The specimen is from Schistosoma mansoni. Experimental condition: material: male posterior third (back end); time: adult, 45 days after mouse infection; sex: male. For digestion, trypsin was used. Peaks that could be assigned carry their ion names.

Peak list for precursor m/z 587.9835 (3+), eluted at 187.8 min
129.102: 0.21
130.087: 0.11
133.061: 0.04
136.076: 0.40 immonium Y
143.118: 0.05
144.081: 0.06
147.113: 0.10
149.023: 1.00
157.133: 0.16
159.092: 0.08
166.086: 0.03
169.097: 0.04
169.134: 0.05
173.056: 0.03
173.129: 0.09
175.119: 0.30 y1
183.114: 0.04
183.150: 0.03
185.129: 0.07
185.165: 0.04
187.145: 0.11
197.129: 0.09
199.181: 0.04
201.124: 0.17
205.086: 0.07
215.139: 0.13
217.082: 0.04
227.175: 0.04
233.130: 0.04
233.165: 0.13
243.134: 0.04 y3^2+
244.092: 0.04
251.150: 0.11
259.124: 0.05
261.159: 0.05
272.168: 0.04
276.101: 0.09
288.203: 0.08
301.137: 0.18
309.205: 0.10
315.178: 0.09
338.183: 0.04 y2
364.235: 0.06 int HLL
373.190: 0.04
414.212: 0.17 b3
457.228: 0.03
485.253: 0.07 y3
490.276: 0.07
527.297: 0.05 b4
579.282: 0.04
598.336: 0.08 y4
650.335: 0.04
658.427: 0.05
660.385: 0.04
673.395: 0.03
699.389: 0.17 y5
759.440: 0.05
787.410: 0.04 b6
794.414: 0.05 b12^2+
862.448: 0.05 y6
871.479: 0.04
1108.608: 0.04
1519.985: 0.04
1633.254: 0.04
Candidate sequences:
1. YHLLPYIYTLFYR | 0.99
Modifications: none; Chemical formula: C90H124N18O19; Backbone bonds with an ion: 9 of 12; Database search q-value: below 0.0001; Protein match: Putative alpha-glucosidase (A0A3Q0KD49); Protein positions: 653-665; Organism: Schistosoma mansoni; Observed mass: 1760.929 Da; Order not shown by the fragments: Y1-L3, P5-Y6